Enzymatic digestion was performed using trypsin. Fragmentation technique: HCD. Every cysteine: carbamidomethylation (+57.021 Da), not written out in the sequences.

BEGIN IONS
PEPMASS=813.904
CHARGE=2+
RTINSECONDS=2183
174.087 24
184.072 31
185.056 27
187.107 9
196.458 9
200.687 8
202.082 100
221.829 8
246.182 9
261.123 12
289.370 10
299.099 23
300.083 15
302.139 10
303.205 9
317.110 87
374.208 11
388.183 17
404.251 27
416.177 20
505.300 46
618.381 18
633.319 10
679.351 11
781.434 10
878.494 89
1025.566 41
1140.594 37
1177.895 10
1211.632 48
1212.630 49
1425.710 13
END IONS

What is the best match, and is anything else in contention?
NSDVADFPYLTTGVK
Est. probability: 0.99
Alternatives: none in contention

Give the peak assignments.
| m/z | ion |
|---|---|
| 246.18 | y2 |
| 303.21 | y3 |
| 404.25 | y4 |
| 505.30 | y5 |
| 618.38 | y6 |
| 878.49 | y8 |
| 1025.57 | y9 |
| 1140.59 | y10 |
| 1211.63 | y11 |
| 1425.71 | y13 |
| 202.08 | b2 |
| 317.11 | b3 |
| 416.18 | b4 |
| 184.07 | b2-18 |
| 185.06 | b2-17 |
| 299.10 | b3-18 |
| 300.08 | b3-17 |
| 174.09 | a2 |
| 388.18 | a4 |
| 261.12 | int. PY |
| 374.21 | int. PYL |
| 1212.63 | y11 M+1 |

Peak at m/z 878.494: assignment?
The m/z 878.494 peak is y8, meaning the last 8 residues (PYLTTGVK), charge 1+.

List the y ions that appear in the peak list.
y2, y3, y4, y5, y6, y8, y9, y10, y11 and y13.